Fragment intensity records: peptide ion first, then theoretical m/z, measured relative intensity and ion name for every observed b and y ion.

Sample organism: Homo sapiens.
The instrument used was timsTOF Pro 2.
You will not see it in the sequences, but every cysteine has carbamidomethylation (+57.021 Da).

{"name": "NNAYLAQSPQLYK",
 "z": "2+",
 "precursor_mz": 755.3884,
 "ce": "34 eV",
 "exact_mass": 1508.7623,
 "mzs": [300.130,423.260,463.194,576.278,647.315,648.372,735.404,775.373,863.462,934.499,1047.583,1210.647,1281.684],
 "intensities": [572,1000,304,387,481,461,235,230,37,358,292,247,214],
 "ion": ["b3","y3","b4","b5","b6","y5","y6","b7","y7","y8","y9","y10","y11"]}

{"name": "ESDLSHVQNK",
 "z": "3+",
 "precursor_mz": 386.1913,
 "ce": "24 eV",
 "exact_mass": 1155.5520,
 "mzs": [261.156,356.690,488.283,514.262,625.342,712.374],
 "intensities": [871,1000,568,741,935,727],
 "ion": ["y2","y6++","y4","y9++","y5","y6"]}

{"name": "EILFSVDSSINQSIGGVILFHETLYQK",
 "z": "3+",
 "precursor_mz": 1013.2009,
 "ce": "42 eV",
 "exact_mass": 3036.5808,
 "mzs": [243.134,356.218,589.814,590.318,646.356,689.387,752.912,891.446,918.468,974.020,1030.562,1065.536,1074.078,1117.594,1175.108,1224.642,1268.158,1341.692,1398.234,1447.794,1590.801],
 "intensities": [643,529,536,907,336,814,1000,200,757,986,157,436,693,450,400,464,857,486,550,386,336],
 "ion": ["b2","b3","y9++","b5","y10++","b6","y13++","b8","y7","y17++","y18++","y8","y19++","y20++","y21++","y22++","y23++","y24++","y25++","y12","b15"]}

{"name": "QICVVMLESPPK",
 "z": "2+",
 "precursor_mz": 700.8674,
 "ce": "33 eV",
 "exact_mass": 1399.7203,
 "mzs": [242.150,341.218,402.181,428.250,557.293,600.317,670.377,731.358,801.417,900.486,999.554,1060.517,1159.585],
 "intensities": [1000,709,803,880,649,385,983,974,786,342,761,991,367],
 "ion": ["b2","y3","b3","y4","y5","b5","y6","b6","y7","y8","y9","b9","y10"]}

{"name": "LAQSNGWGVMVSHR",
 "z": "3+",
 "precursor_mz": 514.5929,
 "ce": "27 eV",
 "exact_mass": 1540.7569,
 "mzs": [393.208,399.210,400.219,498.278,629.319,679.325,728.387,757.363,785.409,814.384,1044.493,1143.562,1229.584],
 "intensities": [760,674,659,744,736,620,620,729,1000,519,178,380,1000],
 "ion": ["y7++","y3","b4","y4","y5","y12++","y6","b7","y7","b8","b10","b11","y11"]}

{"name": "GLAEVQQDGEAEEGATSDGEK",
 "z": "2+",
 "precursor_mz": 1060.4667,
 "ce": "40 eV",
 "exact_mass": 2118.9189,
 "mzs": [333.177,371.193,470.261,598.320,764.342,893.385,1222.507,1585.698],
 "intensities": [532,688,571,1000,506,571,500,390],
 "ion": ["y3","b4","b5","b6","y8","y9","y12","b16"]}

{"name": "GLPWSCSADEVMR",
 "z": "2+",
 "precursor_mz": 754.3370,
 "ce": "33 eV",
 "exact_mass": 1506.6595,
 "mzs": [807.367,967.397,1054.429,1240.509,1337.561],
 "intensities": [1000,823,620,558,593],
 "ion": ["y7","y8","y9","y10","y11"]}

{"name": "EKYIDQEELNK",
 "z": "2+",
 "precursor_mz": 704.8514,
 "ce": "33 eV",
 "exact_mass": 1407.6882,
 "mzs": [261.156,421.208,503.282,534.292,760.384,875.411,988.495,1151.558],
 "intensities": [981,711,606,846,721,1000,625,461],
 "ion": ["y2","b3","y4","b4","y6","y7","y8","y9"]}

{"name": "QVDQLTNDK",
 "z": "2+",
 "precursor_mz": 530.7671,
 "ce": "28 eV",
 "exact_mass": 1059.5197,
 "mzs": [262.140,343.161,376.183,477.230,584.304,590.314,718.373,833.400,914.421,932.468],
 "intensities": [912,742,1000,1000,57,579,497,591,151,239],
 "ion": ["y2","b3","y3","y4","b5","y5","y6","y7","b8","y8"]}

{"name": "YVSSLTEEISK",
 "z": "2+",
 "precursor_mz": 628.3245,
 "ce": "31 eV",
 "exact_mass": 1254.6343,
 "mzs": [263.139,476.271,605.314,706.362,819.446,906.478,993.510,1092.578],
 "intensities": [619,1000,532,786,540,524,571,190],
 "ion": ["b2","y4","y5","y6","y7","y8","y9","y10"]}